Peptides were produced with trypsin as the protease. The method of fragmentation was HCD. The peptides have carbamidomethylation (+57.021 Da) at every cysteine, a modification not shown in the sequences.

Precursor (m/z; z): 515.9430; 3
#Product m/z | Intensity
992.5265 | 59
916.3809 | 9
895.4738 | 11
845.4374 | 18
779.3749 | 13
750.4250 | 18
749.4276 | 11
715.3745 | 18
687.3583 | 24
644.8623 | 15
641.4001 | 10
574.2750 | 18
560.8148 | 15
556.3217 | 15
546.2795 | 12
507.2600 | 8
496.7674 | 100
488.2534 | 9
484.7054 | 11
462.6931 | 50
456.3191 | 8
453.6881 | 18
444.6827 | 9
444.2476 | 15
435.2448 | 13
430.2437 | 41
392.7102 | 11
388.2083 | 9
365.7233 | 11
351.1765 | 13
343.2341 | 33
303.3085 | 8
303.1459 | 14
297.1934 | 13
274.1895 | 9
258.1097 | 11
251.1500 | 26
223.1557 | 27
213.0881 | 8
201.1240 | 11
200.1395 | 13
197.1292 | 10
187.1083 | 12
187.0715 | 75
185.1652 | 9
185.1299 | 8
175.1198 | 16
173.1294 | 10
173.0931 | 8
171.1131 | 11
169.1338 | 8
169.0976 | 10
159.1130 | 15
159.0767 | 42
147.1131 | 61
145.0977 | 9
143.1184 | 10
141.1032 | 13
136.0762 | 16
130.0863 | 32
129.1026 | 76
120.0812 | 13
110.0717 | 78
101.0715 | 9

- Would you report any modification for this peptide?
  No reportable modification.

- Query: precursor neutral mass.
  The expression (m/z − 1.00728) × 3 evaluates to 1544.807 Da.

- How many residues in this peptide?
  The peptide has 15 residues.

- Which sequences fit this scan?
  1. DAAPAKPPNQGLNPR - near certain

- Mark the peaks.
    175.12 y1 +R
  556.32 y5
  895.47 y8 +PNQ
  992.53 y9 +P
  496.77 y9^2
  560.81 y10^2 +K
  644.86 y12^2 +PA
  430.24 y12^3
  187.07 b2 +DA
  258.11 b3 +A
  488.25 y9-NH3^2
  159.08 a2
  297.19 int. PAK
  101.07 immonium Q